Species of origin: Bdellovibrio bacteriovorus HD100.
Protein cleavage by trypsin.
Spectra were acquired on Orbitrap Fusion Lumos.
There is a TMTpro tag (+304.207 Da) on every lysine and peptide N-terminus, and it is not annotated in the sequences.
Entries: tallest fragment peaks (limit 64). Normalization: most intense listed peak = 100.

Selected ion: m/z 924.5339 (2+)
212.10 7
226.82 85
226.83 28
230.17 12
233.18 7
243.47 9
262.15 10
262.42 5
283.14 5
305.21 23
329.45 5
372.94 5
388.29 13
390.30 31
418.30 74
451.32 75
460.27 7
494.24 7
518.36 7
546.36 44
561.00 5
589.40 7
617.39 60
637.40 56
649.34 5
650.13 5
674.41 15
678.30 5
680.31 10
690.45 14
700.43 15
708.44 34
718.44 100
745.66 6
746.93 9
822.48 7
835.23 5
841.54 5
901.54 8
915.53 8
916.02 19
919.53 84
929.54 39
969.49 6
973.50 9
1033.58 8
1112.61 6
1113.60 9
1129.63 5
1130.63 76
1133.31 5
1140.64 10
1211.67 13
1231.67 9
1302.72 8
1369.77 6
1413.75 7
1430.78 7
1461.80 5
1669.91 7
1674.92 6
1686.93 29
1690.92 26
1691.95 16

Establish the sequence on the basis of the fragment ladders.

For the precursor at m/z 924.5339 in charge state 2+, the neutral mass is 1847.053 Da.

y series | from C-terminus | start H2O + H+ (19.018):
y1 451.32: +432.30 = K(+304.21)
y2 637.40: +186.08 = W
y3 708.44: +71.04 = A
y4 822.48: +114.04 = N
y5 919.53: +97.05 = P
y6 1033.58: +114.05 = N
y7 1130.63: +97.05 = P
y8 1231.67: +101.04 = T
y9 1302.72: +71.05 = A
y10 1430.78: +128.06 = Q
The last y ion falls 417.28 short of MH+, which corresponds to L/I with the terminal +304.21

b-ion ladder, read starting at the N-terminus, from a single proton (1.007):
b1 418.30: +417.29 = L/I with the terminal +304.21
b2 546.36: +128.06 = Q
b3 617.39: +71.03 = A
b4 718.44: +101.05 = T
b6 929.54: +211.10 = a mass that would fit N + P
b8 1140.64: +211.10 = a mass that would fit N + P
b9 1211.67: +71.03 = A
From: last b ion; to: whole peptide (MH+ - H2O); difference: 618.38 = a mass that would fit K(+304.21) + W

The peptide matched here is IQATPNPNAWK; its mass is calculated as 1847.055 Da. The steps do not tell L from I, so the letters chosen there are not shown by the ladders.

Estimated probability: 99%
Explained peaks:
718.44: b4
919.53: y5
1130.63: y7
451.32: y1
418.30: b1
617.39: b3
637.40: y2
546.36: b2
929.54: b6
708.44: y3
390.30: a1
305.21: tag ion
916.02: p-17^2+
700.43: b4-18
690.45: a4
1211.67: b9
680.31: int. PNPNAW
1140.64: b8
1231.67: y8
1113.60: y7-17
1033.58: y6
901.54: a6
1302.72: y9
915.53: p-18^2+
822.48: y4
1413.75: y10-17
212.10: int. PN
518.36: a2
460.27: y5^2+
589.40: a3
494.24: int. PNPNA
1430.78: y10
283.14: int. PNA